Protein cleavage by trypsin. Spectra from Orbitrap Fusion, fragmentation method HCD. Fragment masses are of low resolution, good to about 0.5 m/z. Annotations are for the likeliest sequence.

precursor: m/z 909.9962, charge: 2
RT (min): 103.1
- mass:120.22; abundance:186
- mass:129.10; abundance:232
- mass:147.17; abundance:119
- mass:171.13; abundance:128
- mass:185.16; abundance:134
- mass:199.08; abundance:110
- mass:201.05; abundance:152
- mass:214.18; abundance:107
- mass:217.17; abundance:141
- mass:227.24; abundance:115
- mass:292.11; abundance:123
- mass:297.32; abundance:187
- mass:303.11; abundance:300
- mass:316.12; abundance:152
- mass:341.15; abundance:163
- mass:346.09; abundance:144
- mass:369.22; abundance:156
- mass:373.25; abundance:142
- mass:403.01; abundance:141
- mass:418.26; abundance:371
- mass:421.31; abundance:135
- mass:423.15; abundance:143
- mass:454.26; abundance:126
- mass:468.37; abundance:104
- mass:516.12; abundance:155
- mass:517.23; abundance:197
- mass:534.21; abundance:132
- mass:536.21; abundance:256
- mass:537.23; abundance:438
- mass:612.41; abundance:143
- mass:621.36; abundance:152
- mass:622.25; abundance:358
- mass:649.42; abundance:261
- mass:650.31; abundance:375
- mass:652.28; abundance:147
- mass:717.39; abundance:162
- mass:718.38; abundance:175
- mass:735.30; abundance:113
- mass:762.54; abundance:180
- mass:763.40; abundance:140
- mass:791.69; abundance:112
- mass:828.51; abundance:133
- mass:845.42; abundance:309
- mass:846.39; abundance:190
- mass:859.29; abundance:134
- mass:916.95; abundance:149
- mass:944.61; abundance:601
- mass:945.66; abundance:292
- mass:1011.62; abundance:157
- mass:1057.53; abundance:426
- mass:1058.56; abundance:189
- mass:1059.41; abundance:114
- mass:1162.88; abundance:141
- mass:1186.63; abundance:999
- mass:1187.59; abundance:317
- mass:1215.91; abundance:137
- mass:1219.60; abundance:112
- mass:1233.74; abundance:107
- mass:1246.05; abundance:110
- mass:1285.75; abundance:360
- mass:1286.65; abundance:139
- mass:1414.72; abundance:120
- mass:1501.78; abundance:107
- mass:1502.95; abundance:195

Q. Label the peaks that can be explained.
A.
147.17	y1
303.11	y3
418.26	y4
517.23	y5
717.39	y7
845.42	y8
423.15	y8^2+
944.61	y9
1057.53	y10
1186.63	y11
1285.75	y12
1414.72	y13
1501.78	y14
171.13	b2
534.21	b5
129.10	y1-18
846.39	y8 M+1
945.66	y9 M+1
1058.56	y10 M+1
1187.59	y11 M+1
1286.65	y12 M+1

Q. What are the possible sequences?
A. LGFSEVELVQTVVDGVK (prob. 0.99)

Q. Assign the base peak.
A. m/z 1186.63 is assigned as y11, that is, the last 11 residues (ELVQTVVDGVK), charge 1+.

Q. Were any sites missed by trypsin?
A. Missed sites: 0.

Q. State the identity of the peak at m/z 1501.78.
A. m/z 1501.78 corresponds to y14, i.e. the last 14 residues (SEVELVQTVVDGVK), charge 1+.

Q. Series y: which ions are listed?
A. y1, y3, y4, y5, y7, y8, y9, y10, y11, y12, y13 and y14.